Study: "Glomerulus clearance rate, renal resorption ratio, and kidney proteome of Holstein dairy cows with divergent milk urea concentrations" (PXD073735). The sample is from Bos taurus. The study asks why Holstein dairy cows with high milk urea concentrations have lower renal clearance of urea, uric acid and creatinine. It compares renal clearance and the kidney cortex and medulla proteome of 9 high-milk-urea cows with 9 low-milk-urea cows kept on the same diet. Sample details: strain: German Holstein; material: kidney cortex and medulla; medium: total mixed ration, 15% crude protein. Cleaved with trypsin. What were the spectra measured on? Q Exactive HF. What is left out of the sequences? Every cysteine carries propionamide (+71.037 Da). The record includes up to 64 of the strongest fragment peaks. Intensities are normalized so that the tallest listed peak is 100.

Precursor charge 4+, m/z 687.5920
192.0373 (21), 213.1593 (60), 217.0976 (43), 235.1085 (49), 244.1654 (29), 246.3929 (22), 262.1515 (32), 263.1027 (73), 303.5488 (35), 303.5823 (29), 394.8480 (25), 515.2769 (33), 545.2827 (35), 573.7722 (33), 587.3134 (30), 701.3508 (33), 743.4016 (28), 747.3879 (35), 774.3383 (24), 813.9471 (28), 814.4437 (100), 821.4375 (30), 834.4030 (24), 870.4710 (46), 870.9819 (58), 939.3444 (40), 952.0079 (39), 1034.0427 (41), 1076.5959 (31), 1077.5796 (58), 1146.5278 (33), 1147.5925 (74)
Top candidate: FDSASSSYYLAAHSLPHVINPVESR
Assignment confidence: 90%
Mods: none; Formula: C123H183N33O39; Theoretical neutral mass: 2746.3351 Da; Cleavages seen: 9 of 24; Species: Bos taurus; Measured neutral mass: 2746.339 Da
Assignments:
m/z 235.1085: a2
m/z 262.1515: y2
m/z 263.1027: b2
m/z 587.3134: y5
m/z 701.3508: y6
m/z 747.3879: y20 3+
m/z 813.9471: y15 2+
m/z 814.4437: y7
m/z 870.4710: y16 2+
m/z 952.0079: y17 2+